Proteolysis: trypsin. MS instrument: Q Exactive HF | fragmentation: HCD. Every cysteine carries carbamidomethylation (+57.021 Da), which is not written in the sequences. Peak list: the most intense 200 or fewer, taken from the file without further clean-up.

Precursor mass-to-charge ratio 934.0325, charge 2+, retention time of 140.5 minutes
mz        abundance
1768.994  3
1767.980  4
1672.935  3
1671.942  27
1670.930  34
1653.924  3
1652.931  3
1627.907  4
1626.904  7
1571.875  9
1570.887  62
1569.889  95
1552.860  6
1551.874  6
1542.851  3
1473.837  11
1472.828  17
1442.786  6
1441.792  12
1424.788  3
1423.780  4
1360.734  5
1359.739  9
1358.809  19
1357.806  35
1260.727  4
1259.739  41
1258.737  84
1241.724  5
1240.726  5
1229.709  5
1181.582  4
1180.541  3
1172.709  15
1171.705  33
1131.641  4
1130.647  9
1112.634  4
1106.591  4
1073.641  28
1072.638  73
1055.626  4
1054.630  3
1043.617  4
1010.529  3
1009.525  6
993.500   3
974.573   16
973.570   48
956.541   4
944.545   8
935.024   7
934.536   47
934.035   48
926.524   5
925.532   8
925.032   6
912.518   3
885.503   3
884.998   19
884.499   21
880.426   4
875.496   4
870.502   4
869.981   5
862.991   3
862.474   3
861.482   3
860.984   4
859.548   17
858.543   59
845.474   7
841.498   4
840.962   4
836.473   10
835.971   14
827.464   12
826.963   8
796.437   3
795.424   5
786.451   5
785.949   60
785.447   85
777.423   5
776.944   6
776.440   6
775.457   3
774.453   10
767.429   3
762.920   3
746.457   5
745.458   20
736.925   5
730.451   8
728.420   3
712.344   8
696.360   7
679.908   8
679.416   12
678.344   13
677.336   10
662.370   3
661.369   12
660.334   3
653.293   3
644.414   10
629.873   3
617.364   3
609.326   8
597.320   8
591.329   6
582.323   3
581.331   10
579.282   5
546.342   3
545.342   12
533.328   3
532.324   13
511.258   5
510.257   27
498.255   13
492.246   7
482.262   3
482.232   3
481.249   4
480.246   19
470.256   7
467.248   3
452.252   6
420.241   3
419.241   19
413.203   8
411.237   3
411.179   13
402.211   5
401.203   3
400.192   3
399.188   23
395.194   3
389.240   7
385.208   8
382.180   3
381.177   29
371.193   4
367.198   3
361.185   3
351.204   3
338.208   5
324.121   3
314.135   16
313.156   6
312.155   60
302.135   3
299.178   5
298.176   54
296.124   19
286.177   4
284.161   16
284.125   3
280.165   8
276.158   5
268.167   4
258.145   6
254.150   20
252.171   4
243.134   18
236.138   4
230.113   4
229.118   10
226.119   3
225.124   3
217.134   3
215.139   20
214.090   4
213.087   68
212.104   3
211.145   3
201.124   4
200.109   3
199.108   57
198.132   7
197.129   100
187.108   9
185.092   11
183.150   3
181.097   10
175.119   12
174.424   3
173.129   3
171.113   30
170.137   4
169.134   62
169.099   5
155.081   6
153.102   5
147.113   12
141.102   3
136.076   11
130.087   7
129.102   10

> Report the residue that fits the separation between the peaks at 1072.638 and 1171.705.
Here the gap is 99.067, a match for valine (V) with its residue mass of 99.068.

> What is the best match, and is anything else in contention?
VPTPDVSVVDLTVRLEK [99%]

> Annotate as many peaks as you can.
y1-H2O = 129.102, y1-NH3 = 130.087, y1 = 147.113, int. VS-H2O = 169.099, a2 = 169.134, a2 M+1 = 170.137, int. PT-CO = 171.113, int. TV-CO = 173.129, int. PT-H2O = 181.097, int. PD-CO = 185.092, int. VS = 187.108, b2 = 197.129, b2 M+1 = 198.132, int. PT = 199.108, int. PT M+1 = 200.109, int. TV = 201.124, int. PD = 213.087, int. PD M+1 = 214.090, int. LT = 215.139, int. LE-H2O = 225.124, int. DL = 229.118, int. LE = 243.134, y2-H2O = 258.145, int. VSV-H2O = 268.167, y2 = 276.158, b3-H2O = 280.165, int. DVS-H2O = 284.125, int. VSV = 286.177, int. TPD-H2O = 296.124, b3 = 298.176, b3 M+1 = 299.178, int. DVS = 302.135, int. PDV = 312.155, int. PDV M+1 = 313.156, int. TPD = 314.135, y3 = 389.240, int. PDVS = 399.188, int. PDVS M+1 = 400.192, int. DVSV = 401.203, int. TPDV = 413.203, a5 = 482.262, b5-H2O = 492.246, int. PDVSV = 498.255, b5 = 510.257, b5 M+1 = 511.258, y4 = 545.342, y4 M+1 = 546.342, a6 = 581.331, b6 = 609.326, y11++ = 629.873, y5 = 644.414, b7-H2O = 678.344, b7 = 696.360, y13++ = 736.925, y6 = 745.458, y6 M+1 = 746.457, a8 = 767.429, y14-H2O++ = 776.440, y14-H2O++ M+1 = 776.944, y14++ = 785.447, y14++ M+1 = 785.949, y14++ M+2 = 786.451, b8 = 795.424, y15-H2O++ = 826.963, y15-NH3++ = 827.464, y15++ = 835.971, y15++ M+1 = 836.473, y7 = 858.543, y7 M+1 = 859.548, b16++ = 860.984, b16++ M+1 = 861.482, y16-H2O++ = 875.496, y16++ = 884.499, y16++ M+1 = 884.998, y16++ M+2 = 885.503, parent-H2O++ = 925.032, parent-H2O++ M+1 = 925.532, parent++ = 934.035, parent++ M+1 = 934.536, y8-NH3 = 956.541, y8 = 973.570, y8 M+1 = 974.573, b10 = 1009.525, b10 M+1 = 1010.529, y9-H2O = 1054.630, y9-H2O M+1 = 1055.626, y9 = 1072.638, y9 M+1 = 1073.641, y10 = 1171.705, y10 M+1 = 1172.709, y11-H2O = 1240.726, y11-H2O M+1 = 1241.724, y11 = 1258.737, y11 M+1 = 1259.739, y12 = 1357.806, y12 M+1 = 1358.809, y13 = 1472.828, y13 M+1 = 1473.837, y14-H2O = 1551.874, y14 = 1569.889, y14 M+1 = 1570.887, y15-H2O = 1652.931, y15-H2O M+1 = 1653.924, y15 = 1670.930, y15 M+1 = 1671.942, y15 M+2 = 1672.935, y16 = 1767.980, y16 M+1 = 1768.994

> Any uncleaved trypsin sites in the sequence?
Missed cleavages: 1; C-terminal to R14.

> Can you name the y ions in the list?
y1, y2, y3, y4, y5, y6, y7, y8, y9, y10, y11, y12, y13, y14, y15 and y16.